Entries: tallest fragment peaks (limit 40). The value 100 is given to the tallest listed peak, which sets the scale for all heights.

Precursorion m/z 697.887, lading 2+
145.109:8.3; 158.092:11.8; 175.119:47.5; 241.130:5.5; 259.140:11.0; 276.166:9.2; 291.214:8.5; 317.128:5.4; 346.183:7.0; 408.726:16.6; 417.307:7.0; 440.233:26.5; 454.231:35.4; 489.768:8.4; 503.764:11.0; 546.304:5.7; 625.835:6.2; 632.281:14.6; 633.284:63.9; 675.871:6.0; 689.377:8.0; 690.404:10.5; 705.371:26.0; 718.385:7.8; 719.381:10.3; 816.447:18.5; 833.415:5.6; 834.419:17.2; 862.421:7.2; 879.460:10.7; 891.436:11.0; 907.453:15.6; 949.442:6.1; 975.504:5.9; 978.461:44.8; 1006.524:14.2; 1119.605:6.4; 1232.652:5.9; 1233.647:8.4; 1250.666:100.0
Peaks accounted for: y1 175.119, y2 276.166, y6 705.371, y7 834.419, y8 891.436, y9 978.461, b1 417.307, b4 690.404, b6 907.453, b6 2+ 454.231, b7 1006.524, b7 2+ 503.764, b8 1119.605, y1-NH3 158.092, y2-NH3 259.140, a6 879.460, precursor-NH3 2+ 689.377, int. GC(cam)V 317.128, intact tag 145.109
Match: (itraq4)-K(itraq4)SGEGC(cam)VITR, secure
PTMs: an iTRAQ 4-plex tag on the N-terminus, an iTRAQ 4-plex tag on K1 and carbamidomethylation on C6; Calculated mass: 1393.7591 Da

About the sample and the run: Sample from Mus musculus. Recorded for this sample: material: sperm; itraq mix: Cmtm4 knockout and wild type. The digesting enzyme was trypsin. What were the spectra measured on? Q Exactive.